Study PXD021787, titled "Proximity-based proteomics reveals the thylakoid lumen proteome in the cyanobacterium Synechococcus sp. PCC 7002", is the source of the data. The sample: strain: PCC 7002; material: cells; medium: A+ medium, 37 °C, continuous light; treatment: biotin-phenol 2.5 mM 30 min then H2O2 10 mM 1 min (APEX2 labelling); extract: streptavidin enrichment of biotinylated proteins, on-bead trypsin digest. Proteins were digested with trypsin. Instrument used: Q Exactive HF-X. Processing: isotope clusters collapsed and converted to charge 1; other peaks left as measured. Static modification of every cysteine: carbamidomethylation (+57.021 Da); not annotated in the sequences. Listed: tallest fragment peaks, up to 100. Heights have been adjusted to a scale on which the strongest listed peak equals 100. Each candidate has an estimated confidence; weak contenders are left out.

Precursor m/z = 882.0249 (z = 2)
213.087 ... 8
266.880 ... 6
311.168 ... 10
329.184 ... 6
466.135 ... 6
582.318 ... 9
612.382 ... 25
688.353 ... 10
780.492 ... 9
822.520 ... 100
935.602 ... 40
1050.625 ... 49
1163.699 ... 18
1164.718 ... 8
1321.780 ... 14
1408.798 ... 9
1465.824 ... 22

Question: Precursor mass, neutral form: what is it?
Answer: The expression (m/z − 1.00728) × 2 evaluates to 1762.035 Da.

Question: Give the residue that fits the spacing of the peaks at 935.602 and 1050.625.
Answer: The spacing comes out at 115.023. That corresponds to aspartate (D), residue mass 115.027.

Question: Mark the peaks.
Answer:
ion	m/z
y5	612.382
y7 +PL	822.520
y8 +L	935.602
y9 +D	1050.625
y10 +I	1163.699
y12 +GT	1321.780
y13 +S	1408.798
y14 +G	1465.824
b7-H2O	582.318

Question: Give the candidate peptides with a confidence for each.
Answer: IALGSGTIDLPLPNLLR
ID confidence: very strong